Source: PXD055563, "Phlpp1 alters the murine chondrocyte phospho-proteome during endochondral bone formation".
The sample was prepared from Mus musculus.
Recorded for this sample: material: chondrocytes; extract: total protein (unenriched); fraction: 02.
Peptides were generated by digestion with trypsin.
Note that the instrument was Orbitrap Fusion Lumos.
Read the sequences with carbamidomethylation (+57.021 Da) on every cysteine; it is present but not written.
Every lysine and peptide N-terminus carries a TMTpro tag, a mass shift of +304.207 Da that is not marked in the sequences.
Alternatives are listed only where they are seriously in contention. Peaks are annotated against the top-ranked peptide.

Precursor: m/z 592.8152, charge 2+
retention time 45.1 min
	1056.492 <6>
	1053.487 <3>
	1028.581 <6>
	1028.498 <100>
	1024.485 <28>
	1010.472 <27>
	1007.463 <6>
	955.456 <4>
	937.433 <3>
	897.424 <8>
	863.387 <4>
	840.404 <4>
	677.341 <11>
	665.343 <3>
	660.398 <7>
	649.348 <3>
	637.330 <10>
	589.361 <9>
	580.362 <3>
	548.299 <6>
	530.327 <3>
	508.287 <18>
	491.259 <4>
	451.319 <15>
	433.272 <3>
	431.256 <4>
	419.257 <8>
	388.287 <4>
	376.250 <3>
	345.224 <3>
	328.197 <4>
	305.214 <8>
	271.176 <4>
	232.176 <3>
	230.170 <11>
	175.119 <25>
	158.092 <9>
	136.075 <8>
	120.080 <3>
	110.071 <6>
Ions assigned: 175.119 y1 +R; 345.224 y3 +GL; 508.287 y4 +Y; 637.330 y5 +E; 419.257 b1 +N; 548.299 b2 +E; 677.341 b3 +E; 840.404 b4 +Y; 897.424 b5 +G; 158.092 y1-NH3; 271.176 y2-NH3; 328.197 y3-NH3; 491.259 y4-NH3; 649.348 a3; 136.075 imm(Y); 305.214 tag ion
Proposed sequence: NEEYGLR (0.99)
Modified residues: only the fixed ones | Elemental formula: C45[13C]7H82N12[15N]2O17 | Monoisotopic mass: 1183.6158 Da | Precursor mass error: +0.0 ppm | Intensity explained: 34% | Backbone bonds with an ion: 6 of 6 | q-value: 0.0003 | Neutral mass: 1183.616 Da | Stretches of unproven order: none